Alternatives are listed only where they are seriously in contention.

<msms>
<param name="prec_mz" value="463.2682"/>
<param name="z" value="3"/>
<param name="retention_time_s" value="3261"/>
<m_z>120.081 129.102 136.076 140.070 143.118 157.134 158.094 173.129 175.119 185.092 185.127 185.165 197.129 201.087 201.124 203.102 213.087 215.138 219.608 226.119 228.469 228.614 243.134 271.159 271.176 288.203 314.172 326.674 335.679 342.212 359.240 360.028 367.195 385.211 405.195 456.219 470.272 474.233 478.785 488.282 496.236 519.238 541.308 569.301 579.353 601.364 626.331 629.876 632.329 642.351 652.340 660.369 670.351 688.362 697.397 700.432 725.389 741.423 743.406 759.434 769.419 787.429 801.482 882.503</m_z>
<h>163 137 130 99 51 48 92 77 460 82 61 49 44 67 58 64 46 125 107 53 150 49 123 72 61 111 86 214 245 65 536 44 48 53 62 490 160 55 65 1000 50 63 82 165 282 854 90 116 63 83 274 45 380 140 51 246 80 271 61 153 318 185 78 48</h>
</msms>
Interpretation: ETSRITVLEALR
P(correct): 99%
Modifications: none; Elemental formula: C59H106N18O20; Calculated mass: 1386.7831 Da; Share of listed intensity explained: 73%; Bonds covered: 10 of 11; Measured neutral mass: 1386.783 Da; Order taken from the database: S3-R4
Assigned peaks: y4 488.282; y5 601.364; y3 359.240; b4-H2O 456.219; y1 175.119; b6-H2O 670.351; b7-H2O 769.419; y10++ 579.353; y6 700.432; b6-H2O++ 335.679; b7 787.429; b5-H2O 569.301; y4-H2O 470.272; a7 759.434; b6 688.362; internal-IT 215.138; internal-LE 243.134; y11++ 629.876; y2 288.203; y1-NH3 158.094; internal-LEA 314.172; y7 801.482; internal-TV-CO 173.129; internal-EA 201.087; y3-NH3 342.212; a2 203.102; y2-NH3 271.176; internal-AL 185.127; internal-TV 201.124; b4 474.233; b7-H2O++ 385.211; b4-H2O++ 228.614; b8-H2O 882.503; internal-AL-CO 157.134; b2-H2O 213.087; a6 660.369; internal-IT-H2O 197.129

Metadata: Organism(s): Homo sapiens. Sample details: strain: HEK-293T; material: nuclear extract; extract: mNeonGreen-Trap immunoprecipitation. Digestion enzyme: trypsin. Data were collected with HCD fragmentation on Orbitrap Exploris 480.